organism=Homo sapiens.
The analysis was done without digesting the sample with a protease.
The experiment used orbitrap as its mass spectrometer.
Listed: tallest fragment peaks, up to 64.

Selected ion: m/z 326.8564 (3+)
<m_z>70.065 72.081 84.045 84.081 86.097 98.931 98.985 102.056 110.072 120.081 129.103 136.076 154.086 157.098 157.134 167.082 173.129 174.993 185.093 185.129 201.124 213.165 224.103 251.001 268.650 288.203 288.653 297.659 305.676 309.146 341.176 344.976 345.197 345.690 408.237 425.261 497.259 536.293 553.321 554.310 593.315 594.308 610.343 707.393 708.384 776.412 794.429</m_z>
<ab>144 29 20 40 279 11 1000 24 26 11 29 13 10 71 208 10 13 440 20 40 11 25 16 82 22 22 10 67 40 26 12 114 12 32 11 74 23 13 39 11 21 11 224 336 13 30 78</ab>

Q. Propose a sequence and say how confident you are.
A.
* ALSPGQHRL 0.99

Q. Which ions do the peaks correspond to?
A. 707.393 y6 | 86.097 imm. L/I | 610.343 y5 | 157.134 a2 | 70.065 imm. P | 794.429 y7 | 425.261 y3 | 157.098 internal SP-CO | 185.129 b2 | 305.676 y5^2+ | 553.321 y4 | 345.690 y6-NH3^2+ | 776.412 y7-H2O | 110.072 imm. H | 268.650 y4-NH3^2+ | 288.203 y2 | 593.315 y5-NH3 | 84.045 imm. Q-NH3 | 185.093 internal SP | 173.129 internal LS-CO | 201.124 internal LS | 408.237 y3-NH3 | 167.082 internal SP-H2O

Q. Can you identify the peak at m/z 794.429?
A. m/z 794.429 is assigned as y7, that is, the last 7 residues (SPGQHRL), charge 1+.